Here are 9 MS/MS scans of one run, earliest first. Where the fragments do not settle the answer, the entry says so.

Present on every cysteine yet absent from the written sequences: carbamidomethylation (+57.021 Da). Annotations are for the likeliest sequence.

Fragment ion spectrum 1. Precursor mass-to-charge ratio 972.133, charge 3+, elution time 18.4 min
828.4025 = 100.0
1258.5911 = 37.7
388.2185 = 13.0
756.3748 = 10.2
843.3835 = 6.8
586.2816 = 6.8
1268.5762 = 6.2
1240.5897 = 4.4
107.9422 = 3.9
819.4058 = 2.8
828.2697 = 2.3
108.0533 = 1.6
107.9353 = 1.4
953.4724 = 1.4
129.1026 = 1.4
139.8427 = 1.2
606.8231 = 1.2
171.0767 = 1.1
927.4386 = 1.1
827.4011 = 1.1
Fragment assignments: nothing assigned
Best match: no peptide assigned

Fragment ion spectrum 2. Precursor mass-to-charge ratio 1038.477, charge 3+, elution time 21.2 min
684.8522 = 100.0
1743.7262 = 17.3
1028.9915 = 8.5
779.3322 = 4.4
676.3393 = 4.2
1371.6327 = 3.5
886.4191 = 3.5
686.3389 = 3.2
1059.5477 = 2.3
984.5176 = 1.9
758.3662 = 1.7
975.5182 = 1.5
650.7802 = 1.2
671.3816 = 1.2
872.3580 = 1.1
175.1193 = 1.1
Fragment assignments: nothing assigned
Best match: unknown

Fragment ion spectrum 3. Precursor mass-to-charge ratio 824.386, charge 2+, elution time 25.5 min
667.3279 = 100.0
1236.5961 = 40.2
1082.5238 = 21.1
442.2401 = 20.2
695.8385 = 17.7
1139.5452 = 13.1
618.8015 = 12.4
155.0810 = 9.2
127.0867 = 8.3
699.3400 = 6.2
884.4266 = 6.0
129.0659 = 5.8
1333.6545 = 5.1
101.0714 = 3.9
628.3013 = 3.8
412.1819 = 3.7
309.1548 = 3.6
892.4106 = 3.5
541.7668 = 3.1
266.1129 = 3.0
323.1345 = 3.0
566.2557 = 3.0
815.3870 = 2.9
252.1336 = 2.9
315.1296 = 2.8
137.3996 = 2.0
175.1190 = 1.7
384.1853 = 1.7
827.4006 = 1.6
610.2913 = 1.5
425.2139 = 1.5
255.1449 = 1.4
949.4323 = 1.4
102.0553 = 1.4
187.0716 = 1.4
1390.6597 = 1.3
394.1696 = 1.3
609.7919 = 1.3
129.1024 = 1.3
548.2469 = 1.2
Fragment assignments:
175.12: y1 +R
442.24: y4 +P[Oxidation]GP
628.30: y6 +GE
699.34: y7 +A
827.40: y8 +Q
884.43: y9 +G
1082.52: y11 +PT
541.77: y11^2
1139.55: y12 +G
1236.60: y13 +P
618.80: y13^2
1333.65: y14 +P
667.33: y14^2
1390.66: y15 +G
695.84: y15^2
129.07: b2 +GA
315.13: b4 +EG
412.18: b5 +P
566.26: b7 +PG
949.43: b11
255.14: y2-NH3
425.21: y4-NH3
610.29: y6-H2O
609.79: y13-H2O^2
394.17: b5-H2O
548.25: b7-H2O
101.07: a2
384.19: a5
815.39: prec-H2O^2
127.09: int GP-CO
155.08: int GP
187.07: int EG
252.13: int GPP
309.15: int GPPG
102.06: imm E
Best match: GAEGPPGPTGQAGEP[Oxidation]GPR
Estimated probability: 0.70

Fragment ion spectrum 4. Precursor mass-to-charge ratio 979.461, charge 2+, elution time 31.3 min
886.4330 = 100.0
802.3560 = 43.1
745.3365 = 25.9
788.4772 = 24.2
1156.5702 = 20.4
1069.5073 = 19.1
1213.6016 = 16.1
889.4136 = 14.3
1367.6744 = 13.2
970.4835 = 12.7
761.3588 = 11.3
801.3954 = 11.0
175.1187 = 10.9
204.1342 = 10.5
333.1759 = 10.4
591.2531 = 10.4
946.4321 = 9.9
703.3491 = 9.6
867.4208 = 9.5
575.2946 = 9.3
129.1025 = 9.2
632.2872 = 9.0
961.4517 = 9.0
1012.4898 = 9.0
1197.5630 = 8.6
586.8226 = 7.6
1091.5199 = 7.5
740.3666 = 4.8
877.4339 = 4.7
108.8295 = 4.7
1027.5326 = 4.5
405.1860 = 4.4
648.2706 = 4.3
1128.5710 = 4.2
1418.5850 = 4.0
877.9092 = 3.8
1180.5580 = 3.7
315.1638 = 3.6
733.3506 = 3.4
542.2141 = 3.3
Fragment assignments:
204.13: y2 +GK
333.18: y3 +E
632.29: y6 +P[Oxidation]GE
745.34: y7 +P[Oxidation]
802.36: y8 +G
1012.49: y10 +PI
1069.51: y11 +G
1197.56: y12 +Q
1367.67: y14 +GI
801.40: y16^2 +PH
886.43: y18^2 +P[Oxidation]G
591.25: b6
648.27: b7 +G
761.36: b8 +I
889.41: b9 +Q
946.43: b10 +G
1156.57: b12 +PI
1213.60: b13 +G
877.91: b18^2
129.10: y1-H2O
315.16: y3-H2O
1180.56: y12-NH3
877.43: y18-H2O^2
1128.57: a12
405.19: int P[Oxidation]GPH
575.29: int P[Oxidation]GPHGI
Best match: GEP[Oxidation]GPHGIQGPIGP[Oxidation]P[Oxidation]GEEGK
Estimated probability: 0.75

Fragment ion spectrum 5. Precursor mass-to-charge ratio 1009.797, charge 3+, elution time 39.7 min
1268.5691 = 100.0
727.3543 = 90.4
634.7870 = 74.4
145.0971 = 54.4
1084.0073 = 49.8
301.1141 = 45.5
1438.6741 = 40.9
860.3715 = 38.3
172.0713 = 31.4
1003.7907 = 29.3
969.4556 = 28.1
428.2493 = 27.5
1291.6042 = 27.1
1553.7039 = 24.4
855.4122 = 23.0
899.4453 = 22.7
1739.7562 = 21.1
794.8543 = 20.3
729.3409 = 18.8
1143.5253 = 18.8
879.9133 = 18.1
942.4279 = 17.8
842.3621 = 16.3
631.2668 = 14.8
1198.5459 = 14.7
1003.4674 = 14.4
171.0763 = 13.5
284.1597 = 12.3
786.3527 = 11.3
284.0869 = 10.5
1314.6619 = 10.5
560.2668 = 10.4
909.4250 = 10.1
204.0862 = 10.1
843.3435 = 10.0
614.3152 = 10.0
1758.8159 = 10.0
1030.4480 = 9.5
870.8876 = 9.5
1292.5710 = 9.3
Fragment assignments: nothing assigned
Best match: unassigned

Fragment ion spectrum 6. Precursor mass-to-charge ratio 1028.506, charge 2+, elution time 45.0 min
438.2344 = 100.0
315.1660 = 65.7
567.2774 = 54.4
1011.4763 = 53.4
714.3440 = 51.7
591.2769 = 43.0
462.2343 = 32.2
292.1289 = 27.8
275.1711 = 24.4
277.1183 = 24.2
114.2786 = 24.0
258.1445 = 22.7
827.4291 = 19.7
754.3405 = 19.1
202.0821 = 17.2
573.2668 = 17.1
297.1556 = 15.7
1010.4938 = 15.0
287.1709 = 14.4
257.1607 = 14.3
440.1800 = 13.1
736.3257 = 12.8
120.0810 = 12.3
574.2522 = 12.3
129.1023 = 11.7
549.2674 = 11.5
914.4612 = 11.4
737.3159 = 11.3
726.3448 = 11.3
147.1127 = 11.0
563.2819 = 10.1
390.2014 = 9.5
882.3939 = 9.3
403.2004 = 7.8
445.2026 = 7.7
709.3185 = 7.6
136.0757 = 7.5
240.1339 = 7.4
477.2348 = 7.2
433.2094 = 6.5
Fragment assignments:
147.11: y1 +K
275.17: y2 +Q
258.14: b3 +SAV
315.17: b4 +G
462.23: b5 +F
591.28: b6 +E
754.34: b7 +Y
882.39: b8 +Q
129.10: y1-H2O
257.16: y2-H2O
240.13: b3-H2O
297.16: b4-H2O
573.27: b6-H2O
736.33: b7-H2O
287.17: a4
563.28: a6
726.34: a7
433.21: int VGFE
440.18: int FEY
120.08: imm F
136.08: imm Y
Best match: SAVGFEYQGKTEKHESQK isolated at M+3
Estimated probability: 0.90
Chemical formula: C89H137N25O31
Calculated monoisotopic mass: 2051.9912 Da
Bond coverage: 8 of 17
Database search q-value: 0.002
Residues whose order the peaks leave open: S1-V3, G9-S16

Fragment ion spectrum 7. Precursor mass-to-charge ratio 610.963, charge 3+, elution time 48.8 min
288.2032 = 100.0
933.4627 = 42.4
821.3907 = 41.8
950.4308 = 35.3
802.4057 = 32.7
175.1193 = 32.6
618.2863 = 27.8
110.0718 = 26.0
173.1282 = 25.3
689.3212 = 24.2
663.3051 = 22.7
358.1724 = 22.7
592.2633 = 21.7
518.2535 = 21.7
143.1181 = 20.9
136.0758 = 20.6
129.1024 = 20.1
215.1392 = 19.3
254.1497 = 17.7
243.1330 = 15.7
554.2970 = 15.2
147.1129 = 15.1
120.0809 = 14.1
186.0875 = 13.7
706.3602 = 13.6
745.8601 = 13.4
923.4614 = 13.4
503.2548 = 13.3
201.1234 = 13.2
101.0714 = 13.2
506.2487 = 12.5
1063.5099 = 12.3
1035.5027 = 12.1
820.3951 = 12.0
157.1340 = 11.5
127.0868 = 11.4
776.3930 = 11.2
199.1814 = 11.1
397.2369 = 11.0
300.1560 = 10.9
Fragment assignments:
175.12: y1 +R
503.25: y4 +AEQ
618.29: y5 +D
689.32: y6 +A
802.41: y7 +I
120.08: b2-H2O^2
101.07: imm Q
Best match: KQCANLQN[Deamidated]AIADAEQR
Estimated probability: 0.35
Lower-ranked matches: KQCAN[Deamidated]LQNAIADAEQR (prob. 0.35); KQ[Deamidated]CANLQNAIADAEQR (prob. 0.05); KQCANLQ[Deamidated]NAIADAEQR (prob. 0.05)
Same sequence; the site is what is uncertain.

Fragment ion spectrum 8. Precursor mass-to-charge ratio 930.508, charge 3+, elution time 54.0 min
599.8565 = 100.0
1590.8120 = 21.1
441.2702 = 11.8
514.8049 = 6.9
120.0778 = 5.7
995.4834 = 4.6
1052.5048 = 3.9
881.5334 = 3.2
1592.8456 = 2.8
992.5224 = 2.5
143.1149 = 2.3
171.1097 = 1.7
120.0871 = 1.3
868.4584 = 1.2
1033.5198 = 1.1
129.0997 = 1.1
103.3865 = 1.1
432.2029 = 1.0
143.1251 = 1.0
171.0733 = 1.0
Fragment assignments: nothing assigned
Best match: unidentified

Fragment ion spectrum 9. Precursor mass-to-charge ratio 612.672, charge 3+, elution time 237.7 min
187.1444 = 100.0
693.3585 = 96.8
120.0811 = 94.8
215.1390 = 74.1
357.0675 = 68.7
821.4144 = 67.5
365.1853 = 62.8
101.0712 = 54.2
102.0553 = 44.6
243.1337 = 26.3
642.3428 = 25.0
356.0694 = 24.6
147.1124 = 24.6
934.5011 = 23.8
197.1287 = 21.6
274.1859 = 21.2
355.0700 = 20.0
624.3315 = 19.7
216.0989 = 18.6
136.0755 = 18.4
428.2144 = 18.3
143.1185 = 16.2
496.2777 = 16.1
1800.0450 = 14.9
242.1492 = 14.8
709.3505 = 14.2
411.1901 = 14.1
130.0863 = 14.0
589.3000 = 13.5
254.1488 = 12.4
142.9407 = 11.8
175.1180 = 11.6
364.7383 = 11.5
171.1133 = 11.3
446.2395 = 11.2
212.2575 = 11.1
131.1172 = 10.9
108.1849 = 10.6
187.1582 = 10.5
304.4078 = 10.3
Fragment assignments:
175.12: y1 +R
274.19: y2 +V
821.41: y6
934.50: y7 +L
496.28: y8^2 +G
215.14: b2 +LT
197.13: b2-H2O
187.14: a2
102.06: imm E
120.08: imm F
Best match: LTITGENLGLRFEDVR isolated at M+3
Estimated probability: 0.60

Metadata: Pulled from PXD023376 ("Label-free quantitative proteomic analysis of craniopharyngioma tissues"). The analysed material came from Homo sapiens. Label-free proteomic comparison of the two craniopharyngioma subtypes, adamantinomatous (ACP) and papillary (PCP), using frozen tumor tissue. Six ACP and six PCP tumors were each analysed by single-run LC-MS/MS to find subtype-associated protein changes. Sample details: material: tumor tissue; clinical group: papillary craniopharyngioma. Proteolytic enzyme: trypsin. Setup: Q Exactive Plus, HCD.